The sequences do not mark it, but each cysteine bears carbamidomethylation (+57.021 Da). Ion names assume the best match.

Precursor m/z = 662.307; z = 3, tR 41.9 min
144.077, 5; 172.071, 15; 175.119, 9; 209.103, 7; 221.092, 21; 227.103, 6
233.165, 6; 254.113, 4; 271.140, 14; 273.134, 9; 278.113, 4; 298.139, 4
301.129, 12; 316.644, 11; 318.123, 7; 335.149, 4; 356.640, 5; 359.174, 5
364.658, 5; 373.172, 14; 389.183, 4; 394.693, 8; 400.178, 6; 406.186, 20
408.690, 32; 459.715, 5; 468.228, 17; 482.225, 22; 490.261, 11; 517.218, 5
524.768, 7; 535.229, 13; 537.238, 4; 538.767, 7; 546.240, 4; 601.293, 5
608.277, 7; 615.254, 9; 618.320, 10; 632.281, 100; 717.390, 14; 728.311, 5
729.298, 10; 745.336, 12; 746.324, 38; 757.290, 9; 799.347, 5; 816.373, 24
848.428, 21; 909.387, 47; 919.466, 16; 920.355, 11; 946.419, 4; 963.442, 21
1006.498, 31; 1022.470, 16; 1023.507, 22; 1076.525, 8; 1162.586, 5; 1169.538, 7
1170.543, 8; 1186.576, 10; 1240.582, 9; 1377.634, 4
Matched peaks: 175.119 = y1, 335.149 = y2, 406.186 = y3, 535.229 = y4, 632.281 = y5, 316.644 = y5²⁺, 746.324 = y6, 909.387 = y7, 1022.470 = y8, 1169.538 = y9, 1240.582 = y10, 1377.634 = y11, 172.071 = b2, 271.140 = b3, 400.178 = b4, 537.238 = b5, 608.277 = b6, 745.336 = b7, 373.172 = b7²⁺, 816.373 = b8, 408.690 = b8²⁺, 963.442 = b9, 482.225 = b9²⁺, 1076.525 = b10, 538.767 = b10²⁺, 318.123 = y2-NH3, 517.218 = y4-H2O, 615.254 = y5-NH3, 729.298 = y6-NH3, 254.113 = b3-NH3, 728.311 = b7-NH3, 364.658 = b7-NH3²⁺, 799.347 = b8-NH3, 946.419 = b9-NH3, 144.077 = a2, 209.103 = internal HA, 227.103 = internal PE, 278.113 = internal YN, 298.139 = internal PEA, 1170.543 = y9 M+1
Interpretation: NGVEHAHAFIYNPEACR, near certain
PTMs: only the fixed ones
Calculated monoisotopic mass: 1983.9010 Da
Explained intensity: 67%
Bonds covered: 15 of 16
Protein's organism: Dicentrarchus labrax
Measured neutral mass: 1983.899 Da

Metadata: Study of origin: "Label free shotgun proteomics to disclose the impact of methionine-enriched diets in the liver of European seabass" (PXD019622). The sample derives from Dicentrarchus labrax. Sample conditions: material: liver; time: 85 days of feeding. Digestion enzyme: trypsin. Note that the instrument was Q Exactive.